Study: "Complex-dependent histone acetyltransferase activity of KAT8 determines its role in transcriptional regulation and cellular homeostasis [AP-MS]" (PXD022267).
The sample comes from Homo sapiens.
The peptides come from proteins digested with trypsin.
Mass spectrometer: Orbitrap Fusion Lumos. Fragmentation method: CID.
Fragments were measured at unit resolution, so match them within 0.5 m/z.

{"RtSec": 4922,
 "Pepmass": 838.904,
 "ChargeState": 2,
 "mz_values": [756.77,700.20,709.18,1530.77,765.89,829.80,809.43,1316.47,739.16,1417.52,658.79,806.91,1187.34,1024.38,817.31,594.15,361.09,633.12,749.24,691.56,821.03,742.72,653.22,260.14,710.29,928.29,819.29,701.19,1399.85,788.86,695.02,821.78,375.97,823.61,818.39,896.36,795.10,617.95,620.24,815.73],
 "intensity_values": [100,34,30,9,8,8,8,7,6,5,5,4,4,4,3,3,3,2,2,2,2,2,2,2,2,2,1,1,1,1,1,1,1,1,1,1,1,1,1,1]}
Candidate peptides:
* (tmtpro)-SDLEM(ox)QYETLQ (prob. 90%)
Formula: C65[13C]7H114N14[15N]2O27S
Backbone bonds with an ion: 8 of 10
From protein: Keratin, type I cytoskeletal 9 (KRT9, P35527)
Protein's organism: Homo sapiens
Neutral mass: 1675.793 Da
Specificity: one end was not made by the enzyme
Ions assigned: y2 (260.14), y3 (361.09), b3 (620.24), b4 (749.24), b5 (896.36), b6 (1024.38), b7 (1187.34), b8 (1316.47), b9 (1417.52), b10 (1530.77), parent-H2O²⁺ (829.80)